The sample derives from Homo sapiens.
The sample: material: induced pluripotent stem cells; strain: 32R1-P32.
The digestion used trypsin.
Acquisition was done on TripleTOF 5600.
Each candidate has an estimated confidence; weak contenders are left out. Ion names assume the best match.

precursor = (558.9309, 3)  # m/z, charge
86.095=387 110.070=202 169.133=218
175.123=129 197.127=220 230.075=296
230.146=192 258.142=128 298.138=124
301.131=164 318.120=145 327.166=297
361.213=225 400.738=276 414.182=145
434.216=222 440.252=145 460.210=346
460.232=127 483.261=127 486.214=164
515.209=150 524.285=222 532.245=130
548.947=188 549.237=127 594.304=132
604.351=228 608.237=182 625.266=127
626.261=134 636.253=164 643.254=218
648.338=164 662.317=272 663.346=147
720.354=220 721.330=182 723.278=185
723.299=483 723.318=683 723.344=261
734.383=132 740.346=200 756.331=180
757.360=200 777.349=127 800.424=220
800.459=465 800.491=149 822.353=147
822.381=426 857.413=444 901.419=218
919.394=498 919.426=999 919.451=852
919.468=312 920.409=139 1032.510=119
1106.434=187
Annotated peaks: 434.216 [y3 +VC[+57.0215]R] | 549.237 [y4 +D] | 723.318 [y6 +SS] | 822.381 [y7 +V] | 919.426 [y8 +P] | 460.210 [y8 2+] | 1032.510 [y9 +I] | 723.344 [y13 2+] | 230.075 [b2 +ND] | 515.209 [b5 +SPT] | 318.120 [y2-NH3] | 901.419 [y8-H2O] | 625.266 [b6-H2O] | 327.166 [internal PTQ] | 440.252 [internal PTQI] | 486.214 [internal PVSSD] | 86.095 [immonium L/I]
Proposed sequence: NDSPTQIPVSSDVC[+57.0215]R
Confidence in the match: almost certain
Mods: carbamidomethylation on C14; Intensity explained: 34%; Bond coverage: 8 of 14; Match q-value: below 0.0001; Protein: TBC1 domain family member 15 (TBC1D15, Q8TC07); Protein's organism: Homo sapiens; Stretches of unproven order: N1-D2, S3-T5, V13-R15